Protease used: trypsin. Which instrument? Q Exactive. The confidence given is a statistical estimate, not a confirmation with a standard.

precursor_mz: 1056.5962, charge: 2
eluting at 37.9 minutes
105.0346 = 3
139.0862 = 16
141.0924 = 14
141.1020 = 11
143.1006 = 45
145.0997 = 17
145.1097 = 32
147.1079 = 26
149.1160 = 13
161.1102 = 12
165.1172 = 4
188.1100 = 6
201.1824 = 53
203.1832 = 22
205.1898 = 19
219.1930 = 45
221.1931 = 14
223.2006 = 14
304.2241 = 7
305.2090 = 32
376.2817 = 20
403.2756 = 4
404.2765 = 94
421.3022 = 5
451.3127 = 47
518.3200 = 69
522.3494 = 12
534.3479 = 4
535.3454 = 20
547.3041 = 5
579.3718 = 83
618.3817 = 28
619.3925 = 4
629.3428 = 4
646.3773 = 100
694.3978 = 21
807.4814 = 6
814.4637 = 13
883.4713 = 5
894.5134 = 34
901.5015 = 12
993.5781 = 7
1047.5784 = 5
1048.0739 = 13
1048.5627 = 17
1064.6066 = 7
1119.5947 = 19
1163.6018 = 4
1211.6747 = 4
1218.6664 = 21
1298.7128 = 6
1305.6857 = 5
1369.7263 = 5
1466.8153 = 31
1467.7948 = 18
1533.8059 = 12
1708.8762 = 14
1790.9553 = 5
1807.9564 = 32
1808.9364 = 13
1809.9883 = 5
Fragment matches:
y(1) +K[iTRAQ8plex]	451.31
y(2) +A	522.35
y(3) +G	579.37
y(4) +N[Deamidated]	694.40
y(5) +L	807.48
y(6) +S	894.51
y(7) +V	993.58
y(8) +A	1064.61
y(9) +F	1211.67
y(10) +S	1298.71
y(12) +PA	1466.82
b(1) +[iTRAQ8plex]-V	404.28
b(2) +N	518.32
b(3) +Q	646.38
b(5) +PA	814.46
b(6) +S	901.50
b(7) +F	1048.56
b(8) +A	1119.59
b(9) +V	1218.67
b(10) +S	1305.69
b(12) +LN[Deamidated]	1533.81
b(3)-NH3	629.34
a(1)	376.28
a(3)	618.38
precursor-H2O++	1047.58
precursor-NH3++	1048.07
whole tag	305.21
Best candidate: [iTRAQ8plex]-VNQPASFAVSLN[Deamidated]GAK[iTRAQ8plex]
Estimated confidence: very high, 99%
Modifications: an iTRAQ 8-plex tag on the N-terminus, deamidation on N12 and an iTRAQ 8-plex tag on K15; Share of listed intensity explained: 58%; Bond coverage: 13 of 14; Precursor neutral mass: 2111.178 Da